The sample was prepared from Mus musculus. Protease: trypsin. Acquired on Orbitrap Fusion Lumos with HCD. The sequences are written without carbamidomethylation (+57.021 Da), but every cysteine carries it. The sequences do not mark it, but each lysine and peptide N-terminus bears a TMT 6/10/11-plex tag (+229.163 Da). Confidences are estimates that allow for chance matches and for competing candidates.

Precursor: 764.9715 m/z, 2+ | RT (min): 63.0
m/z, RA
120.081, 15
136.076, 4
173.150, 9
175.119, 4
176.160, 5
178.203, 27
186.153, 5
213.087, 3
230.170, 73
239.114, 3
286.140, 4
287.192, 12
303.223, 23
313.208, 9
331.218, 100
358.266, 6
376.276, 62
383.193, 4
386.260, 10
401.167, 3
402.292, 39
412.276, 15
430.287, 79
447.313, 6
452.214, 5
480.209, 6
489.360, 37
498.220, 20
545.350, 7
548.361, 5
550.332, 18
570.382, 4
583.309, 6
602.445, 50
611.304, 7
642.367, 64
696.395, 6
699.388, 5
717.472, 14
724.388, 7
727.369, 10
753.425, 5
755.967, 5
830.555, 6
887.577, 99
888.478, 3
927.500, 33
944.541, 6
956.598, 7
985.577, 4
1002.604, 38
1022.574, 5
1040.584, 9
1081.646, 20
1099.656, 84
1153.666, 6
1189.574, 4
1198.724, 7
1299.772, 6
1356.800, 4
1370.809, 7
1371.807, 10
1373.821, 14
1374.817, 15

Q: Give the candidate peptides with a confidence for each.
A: TVPN[+0.9840]GLDILK - secure, 99%

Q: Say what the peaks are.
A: int(PN[+0.9840]) (213.087), whole tag (230.170), int(N[+0.9840]GL) (286.140), a1 (303.223), b1 (331.218), y1-H2O (358.266), y1 (376.276), int(PN[+0.9840]GL) (383.193), int(N[+0.9840]GLD) (401.167), a2 (402.292), b2-H2O (412.276), b2 (430.287), y2 (489.360), int(PN[+0.9840]GLD) (498.220), y8²⁺ (550.332), y3 (602.445), int(PN[+0.9840]GLDI) (611.304), b4 (642.367), b5 (699.388), y4 (717.472), precursor-H2O²⁺ (755.967), y5 (830.555), y6 (887.577), b7 (927.500), y7-NH3 (985.577), y7 (1002.604), b8-H2O (1022.574), b8 (1040.584), y8-H2O (1081.646), y8 (1099.656), b9 (1153.666), y9 (1198.724)

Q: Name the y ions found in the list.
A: y1, y2, y3, y4, y5, y6, y7, y8 and y9.

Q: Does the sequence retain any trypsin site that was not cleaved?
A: No missed sites.

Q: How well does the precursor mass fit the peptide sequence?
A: The computed m/z is 764.9712; the error is therefore +0.4 ppm.

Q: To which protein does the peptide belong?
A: Glycogen debranching enzyme (Agl, F8VPN4), residues 1167 to 1176.